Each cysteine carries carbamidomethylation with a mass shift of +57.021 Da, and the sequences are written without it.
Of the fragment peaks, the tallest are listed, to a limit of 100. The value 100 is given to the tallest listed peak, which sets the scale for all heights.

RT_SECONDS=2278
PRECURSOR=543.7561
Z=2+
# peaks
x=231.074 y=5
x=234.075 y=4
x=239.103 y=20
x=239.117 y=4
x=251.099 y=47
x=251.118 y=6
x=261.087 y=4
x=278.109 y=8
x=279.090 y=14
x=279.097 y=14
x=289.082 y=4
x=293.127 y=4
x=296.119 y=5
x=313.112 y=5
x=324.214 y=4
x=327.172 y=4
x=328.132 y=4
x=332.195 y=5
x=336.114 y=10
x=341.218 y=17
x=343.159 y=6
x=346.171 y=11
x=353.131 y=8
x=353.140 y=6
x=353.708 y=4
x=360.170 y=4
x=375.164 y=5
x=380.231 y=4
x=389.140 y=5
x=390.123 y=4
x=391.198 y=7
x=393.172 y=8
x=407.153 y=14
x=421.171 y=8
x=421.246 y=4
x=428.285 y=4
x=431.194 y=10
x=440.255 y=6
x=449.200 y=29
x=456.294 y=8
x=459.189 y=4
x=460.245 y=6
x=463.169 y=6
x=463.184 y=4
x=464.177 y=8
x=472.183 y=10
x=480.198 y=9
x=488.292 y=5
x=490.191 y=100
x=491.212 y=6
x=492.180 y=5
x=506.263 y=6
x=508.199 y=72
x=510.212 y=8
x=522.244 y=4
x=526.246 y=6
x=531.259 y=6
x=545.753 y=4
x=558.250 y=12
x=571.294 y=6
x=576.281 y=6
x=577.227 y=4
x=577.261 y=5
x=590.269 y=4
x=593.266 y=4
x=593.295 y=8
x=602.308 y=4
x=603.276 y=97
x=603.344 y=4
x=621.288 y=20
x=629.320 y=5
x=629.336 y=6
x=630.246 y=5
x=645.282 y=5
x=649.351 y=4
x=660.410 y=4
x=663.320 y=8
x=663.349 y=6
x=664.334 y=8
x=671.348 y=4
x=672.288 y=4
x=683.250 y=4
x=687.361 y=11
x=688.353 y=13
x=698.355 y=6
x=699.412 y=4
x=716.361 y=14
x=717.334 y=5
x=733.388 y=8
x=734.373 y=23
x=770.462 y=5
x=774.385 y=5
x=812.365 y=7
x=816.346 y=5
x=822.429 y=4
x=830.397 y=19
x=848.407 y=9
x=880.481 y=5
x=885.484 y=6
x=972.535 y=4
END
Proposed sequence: DYQTILNYG, probability 0.99
Mods: none; Error: -4.9 ppm; Share of listed intensity explained: 55%; Cleavages seen: 6 of 8; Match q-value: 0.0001; Species: Caulobacter vibrioides; Precursor neutral mass: 1085.498 Da
Ion assignments:
  239.10 y2
  353.14 y3
  279.10 b2
  407.15 b3
  508.20 b4
  621.29 b5
  734.37 b6
  848.41 b7
  336.11 y3-NH3
  449.20 y4-NH3
  261.09 b2-H2O
  389.14 b3-H2O
  390.12 b3-NH3
  490.19 b4-H2O
  603.28 b5-H2O
  716.36 b6-H2O
  717.33 b6-NH3
  830.40 b7-H2O
  251.10 a2
  593.30 a5
  341.22 internal-ILN
  375.16 internal-YQT-H2O
  391.20 internal-LNY
  393.17 internal-YQT

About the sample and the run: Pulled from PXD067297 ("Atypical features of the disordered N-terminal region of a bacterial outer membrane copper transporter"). organism=Caulobacter vibrioides NA1000. Sample details: strain: NA1000; medium: PYE. Proteins were cut into peptides with trypsin. The experiment used timsTOF Pro as its mass spectrometer.